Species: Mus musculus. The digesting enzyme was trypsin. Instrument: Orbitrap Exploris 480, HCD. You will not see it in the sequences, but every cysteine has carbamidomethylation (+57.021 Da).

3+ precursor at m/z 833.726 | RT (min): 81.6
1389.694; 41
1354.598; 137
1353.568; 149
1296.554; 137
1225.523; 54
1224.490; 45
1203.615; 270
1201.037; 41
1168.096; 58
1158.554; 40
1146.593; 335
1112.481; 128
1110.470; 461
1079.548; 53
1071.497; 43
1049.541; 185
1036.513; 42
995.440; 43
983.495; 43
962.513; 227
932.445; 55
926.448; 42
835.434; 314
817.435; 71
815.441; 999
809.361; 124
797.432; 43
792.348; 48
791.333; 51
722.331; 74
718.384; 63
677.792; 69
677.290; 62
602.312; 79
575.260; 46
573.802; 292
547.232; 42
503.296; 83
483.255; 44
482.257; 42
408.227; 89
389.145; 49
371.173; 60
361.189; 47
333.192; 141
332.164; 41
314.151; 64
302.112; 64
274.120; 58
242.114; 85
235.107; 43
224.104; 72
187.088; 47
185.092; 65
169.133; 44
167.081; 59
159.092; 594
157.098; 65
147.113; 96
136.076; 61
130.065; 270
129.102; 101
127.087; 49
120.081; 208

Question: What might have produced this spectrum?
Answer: KAQCSFSWDWGPSFPSQGIWK
Chance of being right: 99%

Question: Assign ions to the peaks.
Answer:
815.441: y7
159.092: imm W
1110.470: b9
1146.593: y10
573.802: y10^2
1203.615: y11
962.513: y8
120.081: imm F
1049.541: y9
1353.568: b11
333.192: y2
1296.554: b10
809.361: b7
129.102: y1-H2O
147.113: y1
408.227: y7^2
242.114: int GPS
503.296: y4
602.312: y11^2
722.331: b6
224.104: int GPS-H2O
677.792: b11^2+i
157.098: int PS-CO
185.092: int PS
302.112: int WD
718.384: y6
677.290: b11^2
167.081: int PS-H2O
274.120: int SW
389.145: int SWD
575.260: b5
483.255: int PSQGI
995.440: b8
235.107: int SF
797.432: y7-H2O
1389.694: y12

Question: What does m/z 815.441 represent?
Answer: mz=815.441; ion=y7; description=the last 7 residues (PSQGIWK), charge 1+

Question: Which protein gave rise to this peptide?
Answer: Beta-mannosidase (Manba, Q8K2I4), residues 183 to 203.

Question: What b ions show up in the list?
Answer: b5, b6, b7, b8, b9, b10 and b11.